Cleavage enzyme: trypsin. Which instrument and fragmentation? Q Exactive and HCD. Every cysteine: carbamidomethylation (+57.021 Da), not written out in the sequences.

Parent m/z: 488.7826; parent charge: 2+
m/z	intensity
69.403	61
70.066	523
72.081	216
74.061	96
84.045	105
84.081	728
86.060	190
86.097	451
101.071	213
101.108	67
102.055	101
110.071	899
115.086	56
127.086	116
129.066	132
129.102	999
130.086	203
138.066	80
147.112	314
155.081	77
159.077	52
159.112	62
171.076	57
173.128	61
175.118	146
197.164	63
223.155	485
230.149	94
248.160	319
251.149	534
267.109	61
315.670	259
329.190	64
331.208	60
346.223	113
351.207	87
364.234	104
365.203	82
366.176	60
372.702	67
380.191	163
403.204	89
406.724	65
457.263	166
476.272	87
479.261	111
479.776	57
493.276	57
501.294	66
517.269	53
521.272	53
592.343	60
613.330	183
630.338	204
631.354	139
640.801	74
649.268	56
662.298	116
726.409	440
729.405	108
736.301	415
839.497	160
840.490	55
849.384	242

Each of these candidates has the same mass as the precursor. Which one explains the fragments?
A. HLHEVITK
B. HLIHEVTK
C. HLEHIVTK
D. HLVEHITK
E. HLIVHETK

Which one? B, HLIHEVTK.

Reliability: 99%
Labelled peaks: 147.112 y1, 248.160 y2, 476.272 y4, 613.330 y5, 726.409 y6, 839.497 y7, 251.149 b2, 364.234 b3, 501.294 b4, 630.338 b5, 315.670 b5 2+, 729.405 b6, 365.203 b6 2+, 129.102 y1-H2O, 130.086 y1-NH3, 230.149 y2-H2O, 346.223 b3-H2O, 406.724 b7-H2O 2+, 223.155 a2, 479.776 precursor-H2O 2+, 267.109 HE internal, 366.176 HEV internal, 380.191 IHE internal, 479.261 IHEV internal, 493.276 LIHE internal, 72.081 imm(V), 74.061 imm(T), 84.045 imm(E-H2O), 84.081 imm(K-NH3), 86.097 imm(L/I), 101.108 imm(K), 102.055 imm(E), 110.071 imm(H)